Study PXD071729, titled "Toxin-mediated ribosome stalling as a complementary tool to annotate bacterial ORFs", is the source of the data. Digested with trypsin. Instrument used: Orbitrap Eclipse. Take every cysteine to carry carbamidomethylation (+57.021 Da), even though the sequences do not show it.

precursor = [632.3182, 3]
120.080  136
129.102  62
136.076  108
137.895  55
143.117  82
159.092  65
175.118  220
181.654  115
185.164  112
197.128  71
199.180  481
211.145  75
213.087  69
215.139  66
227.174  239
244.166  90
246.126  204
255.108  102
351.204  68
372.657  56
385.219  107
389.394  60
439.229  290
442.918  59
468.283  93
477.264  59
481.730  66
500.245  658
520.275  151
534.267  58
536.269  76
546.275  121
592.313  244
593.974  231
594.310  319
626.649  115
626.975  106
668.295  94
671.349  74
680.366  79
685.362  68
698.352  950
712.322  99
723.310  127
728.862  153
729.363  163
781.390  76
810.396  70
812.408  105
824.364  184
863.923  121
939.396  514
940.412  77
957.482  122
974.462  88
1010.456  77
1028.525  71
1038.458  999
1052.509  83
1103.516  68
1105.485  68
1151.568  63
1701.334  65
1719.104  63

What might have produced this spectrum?
DRLDPDRVFLNDYTR
Conf.: 0.99

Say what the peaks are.
120.080 is F immonium, 136.076 is Y immonium, 175.118 is y1, 255.108 is b2-NH3, 385.219 is b3, 439.229 is y3, 500.245 is b4, 592.313 is y9++, 593.974 is y14+++, 594.310 is y14+++ 13C, 626.649 is p-NH3+++, 668.295 is y5, 671.349 is b11++, 698.352 is y11++, 712.322 is b6, 728.862 is b12++, 729.363 is b12++ 13C, 781.390 is y6, 810.396 is b13++, 812.408 is y13++